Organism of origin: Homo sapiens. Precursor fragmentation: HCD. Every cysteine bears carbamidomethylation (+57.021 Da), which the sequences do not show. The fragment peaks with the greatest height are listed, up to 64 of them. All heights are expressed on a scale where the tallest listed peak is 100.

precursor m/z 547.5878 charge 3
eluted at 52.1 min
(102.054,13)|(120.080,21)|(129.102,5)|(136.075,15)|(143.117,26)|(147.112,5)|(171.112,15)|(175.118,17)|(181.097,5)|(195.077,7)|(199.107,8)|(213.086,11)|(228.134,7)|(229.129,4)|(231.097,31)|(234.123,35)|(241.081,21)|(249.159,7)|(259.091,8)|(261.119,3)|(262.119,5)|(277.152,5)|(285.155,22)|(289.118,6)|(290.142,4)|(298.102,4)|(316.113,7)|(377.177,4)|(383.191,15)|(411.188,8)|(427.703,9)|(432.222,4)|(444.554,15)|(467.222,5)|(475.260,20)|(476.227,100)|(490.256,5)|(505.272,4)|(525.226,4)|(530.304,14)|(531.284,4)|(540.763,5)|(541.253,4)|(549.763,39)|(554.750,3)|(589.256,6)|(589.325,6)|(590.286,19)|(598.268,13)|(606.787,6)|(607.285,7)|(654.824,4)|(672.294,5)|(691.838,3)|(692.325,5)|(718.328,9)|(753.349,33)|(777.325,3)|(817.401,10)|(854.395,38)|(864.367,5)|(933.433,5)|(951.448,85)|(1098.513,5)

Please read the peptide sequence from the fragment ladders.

Precursor m/z 547.5878 at 3+ works out to 1639.742 Da neutral mass.

Here is the y series, read from the C-terminus and starting from water plus a proton (19.018):
y1 175.118: +156.100 = R
y2 290.142: +115.024 = D
y4 475.260: +185.118 = a gap consistent with G + K
y5 590.286: +115.026 = D
y6 753.349: +163.063 = Y
y7 854.395: +101.046 = T
y8 951.448: +97.053 = P
y9 1098.513: +147.065 = F
The last y ion falls 542.24 short of MH+, which corresponds to an unresolved gap

b ladder, read from the N-terminal end, beginning with a proton (1.007):
b2 259.091: +258.084 = perhaps E + E
b3 316.113: +57.022 = G

Joining the ladders at b 316.113 and y 1098.513: 227.13 = a gap consistent with A + R, or L/I + N, or Q + V

That gives [gap 258.084]G[gap 227.13]FPTYD[gap 185.118]DR; these steps do not settle the rest.

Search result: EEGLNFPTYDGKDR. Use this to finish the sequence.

258.084: EE, 258.085 by calculation
227.13: LN, 227.127 by calculation
185.118: GK, 185.116 by calculation
Its calculated mass is 1639.748 Da, and the precursor gives 1639.742.

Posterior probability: 0.99
Fragment ions:
ion	m/z
y8²⁺	476.227
y8	951.448
y9²⁺	549.763
y7	854.395
int. NF-CO	234.123
y6	753.349
a2	231.097
int. GL-CO	143.117
int. GLN	285.155
immonium F	120.080
b2-H2O	241.081
y4	475.260
y5	590.286
y1	175.118
immonium Y	136.075
int. GL	171.112
a1	102.054
y10-NH3²⁺	598.268
y7²⁺	427.703
b2	259.091
int. PT	199.107
b4-H2O	411.188
b3	316.113
y10²⁺ iso1	607.285
int. LN	228.134
y10²⁺	606.787
int. NF	262.119
b6-H2O	672.294
y9	1098.513
y8-H2O	933.433
int. PT-H2O	181.097
y8-H2O²⁺	467.222
y4-H2O²⁺	229.129
y2	290.142
y6²⁺	377.177
b5-H2O	525.226
b3-H2O	298.102
int. GLNF	432.222
y9-NH3²⁺	541.253
y12²⁺	691.838